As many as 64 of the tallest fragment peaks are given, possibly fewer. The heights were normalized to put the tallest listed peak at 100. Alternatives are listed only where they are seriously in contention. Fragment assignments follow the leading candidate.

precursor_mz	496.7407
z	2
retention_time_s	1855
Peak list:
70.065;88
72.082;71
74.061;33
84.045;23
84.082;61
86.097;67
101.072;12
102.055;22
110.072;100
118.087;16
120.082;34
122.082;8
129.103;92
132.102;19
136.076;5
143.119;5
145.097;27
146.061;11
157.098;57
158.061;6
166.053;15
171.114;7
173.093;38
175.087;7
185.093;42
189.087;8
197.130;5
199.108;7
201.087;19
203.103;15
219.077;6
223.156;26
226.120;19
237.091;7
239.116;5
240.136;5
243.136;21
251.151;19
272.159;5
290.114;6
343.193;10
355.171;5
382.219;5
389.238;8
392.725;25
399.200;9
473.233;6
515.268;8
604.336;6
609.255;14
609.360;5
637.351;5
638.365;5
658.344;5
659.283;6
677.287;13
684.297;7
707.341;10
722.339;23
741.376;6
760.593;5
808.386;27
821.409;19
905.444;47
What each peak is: y1 132.102, y3 389.238, y5 604.336, y6 707.341, y7 808.386, y8 905.444, b2 185.093, y2-H2O 243.136, a2 157.098, P immonium 70.065, T immonium 74.061, E-H2O immonium 84.045, K-NH3 immonium 84.082, L/I immonium 86.097, E immonium 102.055
Peptide matches:
#1 SPTCTNKEL (99%)
Molecular formula: C40H69N11O16S
Intensity explained: 40%
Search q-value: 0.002
From protein: RNA-binding protein 4 (RBM4, Q9BWF3)
Location: 86-94
Organism: Homo sapiens

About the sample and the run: The sample comes from Homo sapiens. Conditions of this sample: extract: MHC class I immunoprecipitated peptides. No protease was used to prepare these peptides. Acquisition was done on orbitrap.